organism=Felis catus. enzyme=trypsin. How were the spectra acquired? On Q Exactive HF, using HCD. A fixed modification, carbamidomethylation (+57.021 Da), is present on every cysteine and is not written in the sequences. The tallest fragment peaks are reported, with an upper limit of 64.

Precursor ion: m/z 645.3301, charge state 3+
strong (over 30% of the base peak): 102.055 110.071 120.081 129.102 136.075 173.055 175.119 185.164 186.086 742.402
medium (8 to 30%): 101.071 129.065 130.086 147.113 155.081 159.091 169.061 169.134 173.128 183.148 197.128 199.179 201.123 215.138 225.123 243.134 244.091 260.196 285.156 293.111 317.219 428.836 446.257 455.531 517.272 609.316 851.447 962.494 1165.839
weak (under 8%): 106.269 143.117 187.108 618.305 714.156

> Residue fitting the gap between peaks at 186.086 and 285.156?
Subtraction gives 99.070, which matches the residue mass of valine (V) (99.068).

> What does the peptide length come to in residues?
Number of residues: 17.

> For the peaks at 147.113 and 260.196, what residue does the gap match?
The observed gap, 113.083, agrees with the residue mass of leucine or isoleucine (L/I), 113.084.

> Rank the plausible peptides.
GQVLNSNELQELYEGLK (0.99)

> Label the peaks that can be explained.
101.071 [Imm-Q], 102.055 [Imm-E], 129.102 [y(1)-18], 130.086 [y(1)-17], 136.075 [Imm-Y], 147.113 [y(1)], 169.061 [b(2)-17], 186.086 [b(2)], 260.196 [y(2)], 285.156 [b(3)], 317.219 [y(3)], 446.257 [y(4)], 609.316 [y(5)], 851.447 [y(7)], 962.494 [y(8)-17]

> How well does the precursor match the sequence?
m/z (calc) = 645.3337; error = -5.6 ppm.

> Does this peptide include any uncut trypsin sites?
It has none.

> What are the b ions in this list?
b2 and b3.